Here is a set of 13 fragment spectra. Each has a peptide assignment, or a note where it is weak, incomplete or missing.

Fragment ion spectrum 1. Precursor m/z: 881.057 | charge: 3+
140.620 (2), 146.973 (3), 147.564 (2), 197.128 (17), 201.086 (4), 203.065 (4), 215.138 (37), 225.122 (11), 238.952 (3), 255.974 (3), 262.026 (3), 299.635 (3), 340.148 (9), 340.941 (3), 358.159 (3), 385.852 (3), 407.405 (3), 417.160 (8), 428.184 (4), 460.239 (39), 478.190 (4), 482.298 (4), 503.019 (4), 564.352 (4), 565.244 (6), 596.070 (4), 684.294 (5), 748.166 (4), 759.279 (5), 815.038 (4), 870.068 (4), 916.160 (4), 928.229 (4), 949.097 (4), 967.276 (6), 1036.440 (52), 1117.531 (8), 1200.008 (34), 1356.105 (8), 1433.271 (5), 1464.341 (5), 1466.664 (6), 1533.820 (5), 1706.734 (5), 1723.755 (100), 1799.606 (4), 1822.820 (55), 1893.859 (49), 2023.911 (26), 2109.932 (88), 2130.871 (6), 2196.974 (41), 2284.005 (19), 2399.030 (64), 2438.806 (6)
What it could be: {"ELDSSSEAVSGNSDKVGADDLSDSEK": "90%"}
Intensity explained: 71%
Bond coverage: 9 of 25
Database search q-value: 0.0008
Neutral mass: 2640.149 Da
Residues whose order the peaks leave open: E1-L2, S6-E7, S10-V16, G17-L21, S22-K26
Matched peaks: 201.086 is internal-EA, 203.065 is internal-DS, 215.138 is a2, 225.122 is b2-H2O, 340.148 is b3-H2O, 358.159 is b3, 565.244 is y5, 1036.440 is y10, 1200.008 is y24^2, 1706.734 is y17-NH3, 1723.755 is y17, 1822.820 is y18, 1893.859 is y19, 2109.932 is y21, 2196.974 is y22, 2284.005 is y23, 2399.030 is y24

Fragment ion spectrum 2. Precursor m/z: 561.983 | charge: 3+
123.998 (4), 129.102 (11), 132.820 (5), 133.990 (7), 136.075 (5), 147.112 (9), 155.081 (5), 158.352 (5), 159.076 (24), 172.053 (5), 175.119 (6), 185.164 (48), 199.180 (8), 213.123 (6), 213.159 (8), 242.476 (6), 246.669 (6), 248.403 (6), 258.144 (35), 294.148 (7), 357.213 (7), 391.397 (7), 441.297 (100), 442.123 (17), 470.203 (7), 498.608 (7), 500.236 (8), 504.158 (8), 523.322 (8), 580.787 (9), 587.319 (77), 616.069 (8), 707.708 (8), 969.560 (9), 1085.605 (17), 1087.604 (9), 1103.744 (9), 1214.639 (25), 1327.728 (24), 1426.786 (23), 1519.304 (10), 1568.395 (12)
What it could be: {"TGVVIEGDVVKPPVM[Oxidation]K": "99%"}
Intensity explained: 43%
Bond coverage: 8 of 15
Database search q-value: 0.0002
Neutral mass: 1682.927 Da
Residues whose order the peaks leave open: T1-G2, G7-K11, P12-V14
Matched peaks: 129.102 is y1-H2O, 147.112 is y1, 159.076 is b2, 258.144 is b3, 294.148 is y2, 357.213 is b4, 523.322 is y5-CH4SO, 587.319 is y5, 1085.605 is y10, 1214.639 is y11, 1327.728 is y12, 1426.786 is y13

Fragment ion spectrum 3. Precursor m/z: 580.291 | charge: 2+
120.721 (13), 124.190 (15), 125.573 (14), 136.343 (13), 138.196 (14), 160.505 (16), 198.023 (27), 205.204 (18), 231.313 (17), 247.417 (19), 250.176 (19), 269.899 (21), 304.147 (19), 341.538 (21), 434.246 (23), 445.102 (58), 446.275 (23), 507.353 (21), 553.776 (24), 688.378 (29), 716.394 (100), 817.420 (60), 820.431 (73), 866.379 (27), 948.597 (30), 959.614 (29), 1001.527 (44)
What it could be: {"[Acetyl]-ATGAENQWLK": "90%"}
Intensity explained: 14%
Bond coverage: 3 of 9
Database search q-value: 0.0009
Neutral mass: 1158.567 Da
Residues whose order the peaks leave open: A1-A4, N6-Q7, W8-K10
Matched peaks: 446.275 is y3, 688.378 is y5, 817.420 is y6

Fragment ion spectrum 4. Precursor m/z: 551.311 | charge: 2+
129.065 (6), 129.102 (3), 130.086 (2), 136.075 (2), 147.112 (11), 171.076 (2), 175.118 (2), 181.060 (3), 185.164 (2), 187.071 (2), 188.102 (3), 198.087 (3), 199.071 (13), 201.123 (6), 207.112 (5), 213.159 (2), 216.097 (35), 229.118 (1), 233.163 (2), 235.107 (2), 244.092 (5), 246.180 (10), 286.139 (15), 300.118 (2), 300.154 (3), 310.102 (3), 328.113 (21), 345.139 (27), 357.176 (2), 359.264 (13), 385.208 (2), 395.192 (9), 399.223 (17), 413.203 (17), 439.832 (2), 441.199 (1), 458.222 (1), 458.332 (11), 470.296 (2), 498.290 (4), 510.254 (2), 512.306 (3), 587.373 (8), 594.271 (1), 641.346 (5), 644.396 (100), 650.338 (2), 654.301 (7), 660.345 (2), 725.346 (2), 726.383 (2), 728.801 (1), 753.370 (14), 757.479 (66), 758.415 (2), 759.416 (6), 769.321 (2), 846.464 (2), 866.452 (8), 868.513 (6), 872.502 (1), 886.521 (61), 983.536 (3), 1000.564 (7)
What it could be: {"TNELGEVLVK": "99%"}
Intensity explained: 79%
Bond coverage: 9 of 9
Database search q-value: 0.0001
Neutral mass: 1100.607 Da
Residues whose order the peaks leave open: none
Matched peaks: 129.102 is y1-H2O, 130.086 is y1-NH3, 147.112 is y1, 185.164 is internal-VL-CO, 187.071 is internal-GE, 188.102 is a2, 198.087 is b2-H2O, 199.071 is b2-NH3, 201.123 is internal-EV-CO, 213.159 is internal-VL, 216.097 is b2, 229.118 is internal-EV, 244.092 is internal-NE, 246.180 is y2, 286.139 is internal-GEV, 300.154 is internal-ELG, 328.113 is b3-NH3, 345.139 is b3, 357.176 is internal-NEL, 359.264 is y3, 399.223 is internal-LGEV, 441.199 is b4-NH3, 458.222 is b4, 458.332 is y4, 587.373 is y5, 644.396 is y6, 725.346 is b7-H2O, 757.479 is y7, 868.513 is y8-H2O, 886.521 is y8, 983.536 is y9-NH3, 1000.564 is y9

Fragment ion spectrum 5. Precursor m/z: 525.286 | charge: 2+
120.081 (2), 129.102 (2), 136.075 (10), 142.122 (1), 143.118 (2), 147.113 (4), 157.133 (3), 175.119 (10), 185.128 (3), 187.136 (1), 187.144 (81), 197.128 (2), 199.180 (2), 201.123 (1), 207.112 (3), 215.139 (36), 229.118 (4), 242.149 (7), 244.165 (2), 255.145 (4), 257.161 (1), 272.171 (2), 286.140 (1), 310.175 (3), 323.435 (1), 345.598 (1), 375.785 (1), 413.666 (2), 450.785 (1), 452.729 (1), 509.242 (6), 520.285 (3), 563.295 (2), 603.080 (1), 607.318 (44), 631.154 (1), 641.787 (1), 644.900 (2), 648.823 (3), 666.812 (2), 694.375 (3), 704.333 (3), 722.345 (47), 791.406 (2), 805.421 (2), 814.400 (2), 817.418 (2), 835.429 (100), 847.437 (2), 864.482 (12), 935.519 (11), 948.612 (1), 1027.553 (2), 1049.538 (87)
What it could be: {"TIIDSFTPR": "99%"}
Intensity explained: 63%
Bond coverage: 6 of 8
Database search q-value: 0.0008
Neutral mass: 1048.557 Da
Residues whose order the peaks leave open: T1-I2, F6-T7
Matched peaks: 120.081 is imm F, 175.119 is y1, 187.144 is a2, 197.128 is b2-H2O, 201.123 is internal-ID-CO, 215.139 is b2, 229.118 is internal-ID, 255.145 is y2-NH3, 272.171 is y2, 520.285 is y4, 607.318 is y5, 704.333 is y6-H2O, 722.345 is y6, 817.418 is y7-H2O, 835.429 is y7

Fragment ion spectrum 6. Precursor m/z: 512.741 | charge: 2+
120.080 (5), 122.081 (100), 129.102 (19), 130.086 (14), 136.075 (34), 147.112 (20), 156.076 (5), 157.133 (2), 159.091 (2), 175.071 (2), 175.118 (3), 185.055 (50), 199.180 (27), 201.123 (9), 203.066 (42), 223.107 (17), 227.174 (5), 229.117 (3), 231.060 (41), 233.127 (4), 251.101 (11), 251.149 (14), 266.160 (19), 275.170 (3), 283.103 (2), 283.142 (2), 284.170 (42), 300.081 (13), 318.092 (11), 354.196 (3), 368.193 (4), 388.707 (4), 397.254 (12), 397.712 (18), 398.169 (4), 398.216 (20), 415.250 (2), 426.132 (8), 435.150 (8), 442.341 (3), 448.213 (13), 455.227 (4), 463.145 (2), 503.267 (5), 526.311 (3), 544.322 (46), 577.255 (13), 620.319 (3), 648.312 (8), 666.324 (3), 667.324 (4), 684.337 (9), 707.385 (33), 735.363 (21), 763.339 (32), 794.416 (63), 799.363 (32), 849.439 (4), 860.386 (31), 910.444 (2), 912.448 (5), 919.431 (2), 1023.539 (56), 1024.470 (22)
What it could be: {"DDSYFLHK": "99%"}
Intensity explained: 48%
Bond coverage: 7 of 7
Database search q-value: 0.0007
Neutral mass: 1023.467 Da
Residues whose order the peaks leave open: none
Matched peaks: 120.080 is imm F, 129.102 is y1-H2O, 130.086 is y1-NH3, 136.075 is imm Y, 147.112 is y1, 203.066 is a2, 231.060 is b2, 266.160 is y2-H2O, 284.170 is y2, 300.081 is b3-H2O, 318.092 is b3, 354.196 is y5^2, 388.707 is y6-H2O^2, 397.254 is y3, 397.712 is y6^2, 398.169 is internal-SYF, 398.216 is internal-FLH, 455.227 is y7^2, 463.145 is b4-H2O, 526.311 is y4-H2O, 544.322 is y4, 707.385 is y5, 794.416 is y6, 1024.470 is parent

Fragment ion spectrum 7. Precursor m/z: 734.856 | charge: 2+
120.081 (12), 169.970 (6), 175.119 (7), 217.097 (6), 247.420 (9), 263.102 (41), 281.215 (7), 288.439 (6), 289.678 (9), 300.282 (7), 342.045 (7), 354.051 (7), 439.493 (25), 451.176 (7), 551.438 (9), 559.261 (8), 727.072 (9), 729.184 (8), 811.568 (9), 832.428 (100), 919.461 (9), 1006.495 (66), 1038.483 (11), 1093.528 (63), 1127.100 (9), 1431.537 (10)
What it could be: {"FDLSSSPEANFVR": "99%"}
Intensity explained: 64%
Bond coverage: 6 of 12
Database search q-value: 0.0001
Neutral mass: 1467.697 Da
Residues whose order the peaks leave open: F1-D2, P7-V12
Matched peaks: 120.081 is imm F, 175.119 is y1, 263.102 is b2, 832.428 is y7, 919.461 is y8, 1006.495 is y9, 1093.528 is y10

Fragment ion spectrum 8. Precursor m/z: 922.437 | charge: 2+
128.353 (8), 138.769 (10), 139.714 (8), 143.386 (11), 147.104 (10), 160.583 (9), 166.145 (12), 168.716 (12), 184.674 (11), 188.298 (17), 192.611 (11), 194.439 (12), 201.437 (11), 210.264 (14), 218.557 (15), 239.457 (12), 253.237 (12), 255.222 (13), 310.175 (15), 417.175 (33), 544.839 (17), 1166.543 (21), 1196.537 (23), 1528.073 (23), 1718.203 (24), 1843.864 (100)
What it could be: {"[Gln->pyro-Glu]-QAYAIHWEPSPEAAYK": "60%"}
Neutral mass: 1842.859 Da
Matched peaks: 310.175 is y2, 417.175 is b4, 1166.543 is b10, 1843.864 is parent

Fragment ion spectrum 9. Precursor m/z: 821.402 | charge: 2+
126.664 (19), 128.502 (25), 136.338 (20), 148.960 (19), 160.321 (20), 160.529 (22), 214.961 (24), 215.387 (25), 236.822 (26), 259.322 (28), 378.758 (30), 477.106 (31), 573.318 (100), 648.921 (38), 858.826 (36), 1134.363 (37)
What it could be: {"EISNQPDLGDPEISK": "60%"}
Neutral mass: 1640.789 Da
Matched peaks: 573.318 is y5

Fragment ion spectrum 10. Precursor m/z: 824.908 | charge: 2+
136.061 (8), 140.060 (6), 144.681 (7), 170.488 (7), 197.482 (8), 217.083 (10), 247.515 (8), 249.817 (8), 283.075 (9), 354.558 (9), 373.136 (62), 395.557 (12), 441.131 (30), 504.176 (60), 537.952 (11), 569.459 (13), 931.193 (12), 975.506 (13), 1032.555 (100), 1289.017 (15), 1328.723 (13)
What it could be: {"DEQMITGLEEEVKK": "60%"}
Neutral mass: 1647.801 Da
Matched peaks: 217.083 is a2, 373.136 is b3, 504.176 is b4, 1032.555 is y9

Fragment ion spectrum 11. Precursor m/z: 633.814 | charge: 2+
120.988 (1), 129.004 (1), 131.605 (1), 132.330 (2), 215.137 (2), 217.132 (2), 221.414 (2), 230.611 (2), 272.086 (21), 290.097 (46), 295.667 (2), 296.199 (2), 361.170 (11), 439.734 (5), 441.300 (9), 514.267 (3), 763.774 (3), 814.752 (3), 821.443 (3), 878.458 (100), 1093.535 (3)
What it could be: {"SSDVPFTSVAEK": "60%"}
Neutral mass: 1265.613 Da
Matched peaks: 272.086 is b3-H2O, 290.097 is b3, 439.734 is y8^2, 878.458 is y8

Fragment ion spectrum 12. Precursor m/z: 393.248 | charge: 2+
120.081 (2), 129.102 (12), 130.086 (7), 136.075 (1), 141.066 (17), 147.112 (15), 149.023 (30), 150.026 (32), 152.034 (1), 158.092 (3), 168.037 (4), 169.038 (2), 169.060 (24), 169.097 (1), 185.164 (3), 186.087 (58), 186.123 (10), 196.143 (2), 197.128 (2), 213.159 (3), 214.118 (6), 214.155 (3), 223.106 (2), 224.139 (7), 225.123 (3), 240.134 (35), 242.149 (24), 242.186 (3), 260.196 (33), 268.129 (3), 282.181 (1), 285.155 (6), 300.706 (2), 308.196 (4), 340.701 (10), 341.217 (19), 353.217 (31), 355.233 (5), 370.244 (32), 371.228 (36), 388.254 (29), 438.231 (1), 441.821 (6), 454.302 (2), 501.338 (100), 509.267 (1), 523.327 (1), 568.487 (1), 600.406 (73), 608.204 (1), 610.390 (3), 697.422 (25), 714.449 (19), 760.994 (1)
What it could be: {"ANVLQLK": "99%"}
Intensity explained: 73%
Bond coverage: 6 of 6
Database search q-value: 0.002
Neutral mass: 784.481 Da
Residues whose order the peaks leave open: none
Matched peaks: 129.102 is y1-H2O, 130.086 is y1-NH3, 147.112 is y1, 158.092 is a2, 169.060 is b2-NH3, 185.164 is internal-VL-CO, 186.087 is b2, 186.123 is internal-NV-CO, 213.159 is internal-VL, 214.118 is internal-NV, 214.155 is internal-LQ-CO, 242.149 is internal-LQ, 242.186 is y2-H2O, 260.196 is y2, 268.129 is b3-NH3, 285.155 is b3, 300.706 is y5^2, 341.217 is internal-VLQ, 355.233 is internal-LQL, 370.244 is y3-H2O, 371.228 is y3-NH3, 388.254 is y3, 454.302 is internal-VLQL, 501.338 is y4, 509.267 is b5-NH3, 600.406 is y5, 697.422 is y6-NH3, 714.449 is y6

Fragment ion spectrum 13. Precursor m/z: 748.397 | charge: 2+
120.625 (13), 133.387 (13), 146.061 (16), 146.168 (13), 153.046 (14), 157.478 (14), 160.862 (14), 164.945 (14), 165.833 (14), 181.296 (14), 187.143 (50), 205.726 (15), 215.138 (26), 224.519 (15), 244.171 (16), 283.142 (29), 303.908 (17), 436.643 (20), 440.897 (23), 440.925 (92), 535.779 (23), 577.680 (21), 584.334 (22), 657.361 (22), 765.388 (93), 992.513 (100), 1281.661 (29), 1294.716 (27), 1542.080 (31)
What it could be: {"TLFAANLSFNIER": "90%"}
Intensity explained: 37%
Bond coverage: 3 of 12
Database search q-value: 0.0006
Neutral mass: 1494.779 Da
Residues whose order the peaks leave open: T1-L2, F3-A5, N6-L7, S8-R13
Matched peaks: 187.143 is a2, 215.138 is b2, 765.388 is y6, 992.513 is y8, 1281.661 is y11

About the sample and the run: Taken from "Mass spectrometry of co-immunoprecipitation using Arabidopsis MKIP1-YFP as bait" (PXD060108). The material is from Arabidopsis thaliana. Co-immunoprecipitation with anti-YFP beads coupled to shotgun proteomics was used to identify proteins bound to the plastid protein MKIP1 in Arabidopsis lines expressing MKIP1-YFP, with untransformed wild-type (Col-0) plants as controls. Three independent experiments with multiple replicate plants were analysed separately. Digestion of the proteins employed trypsin. Acquired on Q Exactive. Fragments with a clear isotope pattern were recalculated as singly charged ions.